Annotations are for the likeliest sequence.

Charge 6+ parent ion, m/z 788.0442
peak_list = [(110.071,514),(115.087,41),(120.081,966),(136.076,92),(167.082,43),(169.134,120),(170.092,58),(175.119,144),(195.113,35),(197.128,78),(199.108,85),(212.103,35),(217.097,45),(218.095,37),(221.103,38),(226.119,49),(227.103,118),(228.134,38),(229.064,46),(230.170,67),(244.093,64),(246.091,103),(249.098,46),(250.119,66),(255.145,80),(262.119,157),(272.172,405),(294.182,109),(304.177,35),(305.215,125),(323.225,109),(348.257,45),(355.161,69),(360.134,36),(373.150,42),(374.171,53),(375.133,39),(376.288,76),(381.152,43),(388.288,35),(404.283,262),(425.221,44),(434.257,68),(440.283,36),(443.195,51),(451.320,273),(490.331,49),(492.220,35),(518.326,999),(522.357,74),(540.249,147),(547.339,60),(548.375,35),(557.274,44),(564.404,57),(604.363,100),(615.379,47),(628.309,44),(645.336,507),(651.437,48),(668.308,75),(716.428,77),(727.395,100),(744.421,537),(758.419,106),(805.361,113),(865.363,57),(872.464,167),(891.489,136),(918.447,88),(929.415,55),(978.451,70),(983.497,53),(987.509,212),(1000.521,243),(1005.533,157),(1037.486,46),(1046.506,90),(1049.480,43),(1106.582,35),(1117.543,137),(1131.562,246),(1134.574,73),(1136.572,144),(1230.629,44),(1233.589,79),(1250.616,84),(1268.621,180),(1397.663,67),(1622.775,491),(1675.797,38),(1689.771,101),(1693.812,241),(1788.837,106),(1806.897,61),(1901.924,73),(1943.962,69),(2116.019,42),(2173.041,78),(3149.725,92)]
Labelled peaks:
y1	175.119
y2	272.172
y5	645.336
y6	758.419
y7	872.464
y8	1000.521
y9	1131.562
y10	1268.621
y11	1397.663
y13	1622.775
y14	1693.812
y15	1806.897
y16	1943.962
b1	404.283
b2	518.326
b3	615.379
b4	744.421
b5	891.489
b6	1005.533
b7	1136.572
b8	1250.616
y2-NH3	255.145
y5-NH3	628.309
y8-NH3	983.497
y9-H2O 2+	557.274
y14-H2O	1675.797
b4-NH3	727.395
b8-NH3	1233.589
a1	376.288
a2	490.331
a4	716.428
int. PV-CO	169.134
int. PP	195.113
int. PV	197.128
int. PE-CO	199.108
int. NP	212.103
int. NM-CO	218.095
int. PQ	226.119
int. PE	227.103
int. NL	228.134
int. DQ	244.093
int. NM	246.091
int. FN	262.119
int. PPV	294.182
int. PQE	355.161
int. NMN	360.134
int. PEF	374.171
int. MDQ	375.133
int. DQH	381.152
int. PPVM	425.221
int. PVMD	443.195
int. PQEH	492.220
int. PPVMD	540.249
int. PPVMDQ	668.308
imm(H)	110.071
imm(F)	120.081
tag ion	305.215
Candidate: [TMTpro]-VNPEFNMNPPVMDQFNMNLDQHLAPQEHMQNLPFEPR
Confidence in the match: very high, 99%
Alternatives: none in contention
PTMs: a TMTpro tag on the N-terminus
Calculated mass: 4722.2201 Da
Mass error: +0.3 ppm
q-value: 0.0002
Order taken from the database: P9-Q21, P25-Q26, P33-E35
Likely co-fragmented peptide: [TMTpro]-EIGPNDGFLAQLC[Carbamidomethyl]QLNDR, 3+, precursor 788.74. Ions: b2 547.339, b3 604.363, y6 805.361, y7 918.447, b7 987.509, y8 1046.506, y9 1117.543, b8 1134.574, y10 1230.629

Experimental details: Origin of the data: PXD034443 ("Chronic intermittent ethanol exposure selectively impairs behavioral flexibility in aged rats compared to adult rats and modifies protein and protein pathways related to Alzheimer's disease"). The sample material stems from Rattus norvegicus. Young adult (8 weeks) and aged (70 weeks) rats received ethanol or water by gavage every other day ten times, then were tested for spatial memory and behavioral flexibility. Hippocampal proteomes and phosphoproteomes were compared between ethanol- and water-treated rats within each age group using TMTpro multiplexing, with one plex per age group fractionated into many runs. Conditions of this sample: material: hippocampus; time: young adult (8 weeks old at start); tmt mix: ethanol gavage and water gavage rats; fraction: 24. Enzyme used for proteolysis: trypsin. Instrument = Q Exactive HF.